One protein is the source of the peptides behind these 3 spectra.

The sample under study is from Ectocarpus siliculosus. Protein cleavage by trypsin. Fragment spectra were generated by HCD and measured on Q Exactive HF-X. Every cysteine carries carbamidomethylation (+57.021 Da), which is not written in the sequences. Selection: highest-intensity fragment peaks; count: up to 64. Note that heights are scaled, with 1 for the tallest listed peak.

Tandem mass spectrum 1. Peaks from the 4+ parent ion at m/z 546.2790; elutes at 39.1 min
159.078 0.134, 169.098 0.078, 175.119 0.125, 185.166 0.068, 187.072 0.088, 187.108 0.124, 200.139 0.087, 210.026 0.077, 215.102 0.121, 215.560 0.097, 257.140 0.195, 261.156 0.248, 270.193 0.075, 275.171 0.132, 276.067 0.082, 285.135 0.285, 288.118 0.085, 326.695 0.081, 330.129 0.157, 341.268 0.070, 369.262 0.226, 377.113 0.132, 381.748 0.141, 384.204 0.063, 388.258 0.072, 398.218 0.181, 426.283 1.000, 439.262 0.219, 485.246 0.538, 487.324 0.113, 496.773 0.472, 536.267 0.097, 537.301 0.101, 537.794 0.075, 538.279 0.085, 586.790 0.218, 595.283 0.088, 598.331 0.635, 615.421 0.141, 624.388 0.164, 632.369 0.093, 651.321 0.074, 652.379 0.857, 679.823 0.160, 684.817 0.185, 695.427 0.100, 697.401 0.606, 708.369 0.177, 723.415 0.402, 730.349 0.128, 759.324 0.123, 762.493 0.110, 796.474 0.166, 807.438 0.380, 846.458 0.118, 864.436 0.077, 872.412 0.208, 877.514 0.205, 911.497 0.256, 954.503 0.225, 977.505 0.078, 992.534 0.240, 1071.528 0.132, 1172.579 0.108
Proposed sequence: RIVGPEATGETCDVVISHGGK
ID confidence: confident, 99%
Explained peaks:
159.078 0.134 [internal TG], 169.098 0.078 [?], 175.119 0.125 [?], 185.166 0.068 [?], 187.072 0.088 [internal GE], 187.108 0.124 [y2-NH3+], 200.139 0.087 [?], 210.026 0.077 [?], 215.102 0.121 [?], 215.560 0.097 [?], 257.140 0.195 [?], 261.156 0.248 [y3+], 270.193 0.075 [b2+], 275.171 0.132 [?], 276.067 0.082 [internal CD], 285.135 0.285 [?], 288.118 0.085 [internal TGE], 326.695 0.081 [b6++], 330.129 0.157 [?], 341.268 0.070 [a3+], 369.262 0.226 [b3+], 377.113 0.132 [internal TCD], 381.748 0.141 [?], 384.204 0.063 [?], 388.258 0.072 [?], 398.218 0.181 [y4+], 426.283 1.000 [b4+], 439.262 0.219 [?], 485.246 0.538 [y5+], 487.324 0.113 [?], 496.773 0.472 [?], 536.267 0.097 [y10++], 537.301 0.101 [?], 537.794 0.075 [?], 538.279 0.085 [?], 586.790 0.218 [y11++], 595.283 0.088 [?], 598.331 0.635 [y6+], 615.421 0.141 [?], 624.388 0.164 [a6+], 632.369 0.093 [?], 651.321 0.074 [?], 652.379 0.857 [b6+], 679.823 0.160 [y13++], 684.817 0.185 [b13-H2O++], 695.427 0.100 [?], 697.401 0.606 [y7+], 708.369 0.177 [?], 723.415 0.402 [b7+], 730.349 0.128 [y14++], 759.324 0.123 [?], 762.493 0.110 [?], 796.474 0.166 [y8+], 807.438 0.380 [b8-NH3+], 846.458 0.118 [?], 864.436 0.077 [?], 872.412 0.208 [?], 877.514 0.205 [?], 911.497 0.256 [y9+], 954.503 0.225 [?], 977.505 0.078 [?], 992.534 0.240 [?], 1071.528 0.132 [y10+], 1172.579 0.108 [y11+]
Further peaks fit a co-eluting peptide: VDDFKVIGAK (2+), giving b2+ 215.102, y3+ 275.171, b3+ 330.129, y4+ 388.258, y5+ 487.324, y6+ 615.421, y7+ 762.493, y8+ 877.514

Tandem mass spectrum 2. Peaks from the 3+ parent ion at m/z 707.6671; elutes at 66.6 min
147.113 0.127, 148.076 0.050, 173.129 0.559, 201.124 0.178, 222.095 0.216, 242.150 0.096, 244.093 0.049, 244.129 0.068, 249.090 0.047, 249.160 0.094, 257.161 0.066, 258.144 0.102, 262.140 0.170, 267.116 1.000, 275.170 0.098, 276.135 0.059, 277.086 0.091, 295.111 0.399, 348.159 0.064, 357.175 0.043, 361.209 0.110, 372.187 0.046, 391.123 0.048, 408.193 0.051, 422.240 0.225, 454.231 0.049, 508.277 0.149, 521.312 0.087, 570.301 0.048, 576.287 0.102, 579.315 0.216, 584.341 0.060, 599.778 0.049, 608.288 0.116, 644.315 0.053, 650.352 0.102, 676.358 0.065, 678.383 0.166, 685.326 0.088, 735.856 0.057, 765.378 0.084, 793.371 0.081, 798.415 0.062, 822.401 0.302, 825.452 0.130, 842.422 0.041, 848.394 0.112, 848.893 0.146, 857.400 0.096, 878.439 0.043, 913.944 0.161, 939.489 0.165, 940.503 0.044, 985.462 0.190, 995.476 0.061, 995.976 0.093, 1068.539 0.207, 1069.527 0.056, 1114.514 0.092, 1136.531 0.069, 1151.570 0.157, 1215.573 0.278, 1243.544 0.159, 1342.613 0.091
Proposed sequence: MYIQDKVEEYGDEVFQK
ID confidence: confident, 99%
Explained peaks:
147.113 0.127 [y1+], 148.076 0.050 [?], 173.129 0.559 [?], 201.124 0.178 [?], 222.095 0.216 [?], 242.150 0.096 [internal IQ], 244.093 0.049 [internal QD], 244.129 0.068 [internal DK], 249.090 0.047 [?], 249.160 0.094 [?], 257.161 0.066 [y2-H2O+], 258.144 0.102 [y2-NH3+], 262.140 0.170 [?], 267.116 1.000 [a2+], 275.170 0.098 [y2+], 276.135 0.059 [internal FQ], 277.086 0.091 [?], 295.111 0.399 [b2+], 348.159 0.064 [?], 357.175 0.043 [internal IQD], 361.209 0.110 [?], 372.187 0.046 [internal QDK], 391.123 0.048 [?], 408.193 0.051 [b3+], 422.240 0.225 [y3+], 454.231 0.049 [?], 508.277 0.149 [?], 521.312 0.087 [y4+], 570.301 0.048 [?], 576.287 0.102 [?], 579.315 0.216 [?], 584.341 0.060 [?], 599.778 0.049 [?], 608.288 0.116 [?], 644.315 0.053 [?], 650.352 0.102 [y5+], 676.358 0.065 [?], 678.383 0.166 [?], 685.326 0.088 [?], 735.856 0.057 [y12++], 765.378 0.084 [y6+], 793.371 0.081 [y13++], 798.415 0.062 [?], 822.401 0.302 [y7+], 825.452 0.130 [?], 842.422 0.041 [?], 848.394 0.112 [y14-H2O++], 848.893 0.146 [y14-NH3++], 857.400 0.096 [y14++], 878.439 0.043 [b7+], 913.944 0.161 [y15++], 939.489 0.165 [?], 940.503 0.044 [?], 985.462 0.190 [y8+], 995.476 0.061 [y16++], 995.976 0.093 [y16++ 13C], 1068.539 0.207 [?], 1069.527 0.056 [?], 1114.514 0.092 [y9+], 1136.531 0.069 [b9+], 1151.570 0.157 [?], 1215.573 0.278 [?], 1243.544 0.159 [y10+], 1342.613 0.091 [y11+]
Further peaks fit a co-eluting peptide: TVM[+15.9949]ENFVAFVDK (2+), giving b2+ 201.124, y2+ 262.140, b3+ 348.159, y3+ 361.209, y4+ 508.277, y5+ 579.315, y6+ 678.383, y7+ 825.452, y8+ 939.489, y9+ 1068.539, y10+ 1215.573

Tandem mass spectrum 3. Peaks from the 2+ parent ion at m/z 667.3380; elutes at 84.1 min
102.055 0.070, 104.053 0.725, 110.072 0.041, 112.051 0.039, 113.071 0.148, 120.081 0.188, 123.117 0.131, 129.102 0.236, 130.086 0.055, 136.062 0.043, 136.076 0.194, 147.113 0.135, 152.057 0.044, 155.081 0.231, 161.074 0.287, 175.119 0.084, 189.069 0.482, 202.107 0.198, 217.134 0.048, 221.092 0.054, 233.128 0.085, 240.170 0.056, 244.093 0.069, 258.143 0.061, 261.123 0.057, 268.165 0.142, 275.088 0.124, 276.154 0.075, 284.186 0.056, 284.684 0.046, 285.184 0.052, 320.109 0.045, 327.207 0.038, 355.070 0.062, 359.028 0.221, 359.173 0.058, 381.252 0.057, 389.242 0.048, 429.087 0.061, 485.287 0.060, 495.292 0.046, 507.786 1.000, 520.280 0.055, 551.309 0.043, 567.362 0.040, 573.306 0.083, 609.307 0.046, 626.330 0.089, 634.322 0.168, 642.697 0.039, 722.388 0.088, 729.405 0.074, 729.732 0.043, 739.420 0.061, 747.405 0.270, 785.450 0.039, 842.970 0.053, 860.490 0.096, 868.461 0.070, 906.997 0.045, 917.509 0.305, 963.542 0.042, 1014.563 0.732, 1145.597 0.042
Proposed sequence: GMMPGILNMLEK
ID confidence: confident, 99%
Explained peaks:
102.055 0.070 [imm E], 104.053 0.725 [imm M], 110.072 0.041 [?], 112.051 0.039 [?], 113.071 0.148 [?], 120.081 0.188 [?], 123.117 0.131 [?], 129.102 0.236 [y1-H2O+], 130.086 0.055 [y1-NH3+], 136.062 0.043 [?], 136.076 0.194 [?], 147.113 0.135 [y1+], 152.057 0.044 [?], 155.081 0.231 [internal PG], 161.074 0.287 [a2+], 175.119 0.084 [?], 189.069 0.482 [b2+], 202.107 0.198 [?], 217.134 0.048 [?], 221.092 0.054 [?], 233.128 0.085 [?], 240.170 0.056 [?], 244.093 0.069 [?], 258.143 0.061 [y2-H2O+], 261.123 0.057 [?], 268.165 0.142 [internal PGI], 275.088 0.124 [?], 276.154 0.075 [y2+], 284.186 0.056 [?], 284.684 0.046 [?], 285.184 0.052 [?], 320.109 0.045 [b3+], 327.207 0.038 [?], 355.070 0.062 [?], 359.028 0.221 [?], 359.173 0.058 [internal LNM], 381.252 0.057 [internal PGIL], 389.242 0.048 [y3+], 429.087 0.061 [?], 485.287 0.060 [?], 495.292 0.046 [internal PGILN], 507.786 1.000 [y9++], 520.280 0.055 [y4+], 551.309 0.043 [?], 567.362 0.040 [?], 573.306 0.083 [y10++], 609.307 0.046 [?], 626.330 0.089 [internal PGILNM], 634.322 0.168 [y5+], 642.697 0.039 [?], 722.388 0.088 [?], 729.405 0.074 [?], 729.732 0.043 [?], 739.420 0.061 [?], 747.405 0.270 [y6+], 785.450 0.039 [?], 842.970 0.053 [?], 860.490 0.096 [y7+], 868.461 0.070 [?], 906.997 0.045 [?], 917.509 0.305 [y8+], 963.542 0.042 [?], 1014.563 0.732 [y9+], 1145.597 0.042 [y10+]

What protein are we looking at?
ferredoxin--NADP(+) reductase (Esi_0112_0005, D8LCX8).

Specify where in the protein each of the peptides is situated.
RIVGPEATGETCDVVISHGGK (112-132), MYIQDKVEEYGDEVFQK (317-333), GMMPGILNMLEK (347-358).

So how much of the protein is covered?
12% coverage, from 50 of 414 residues.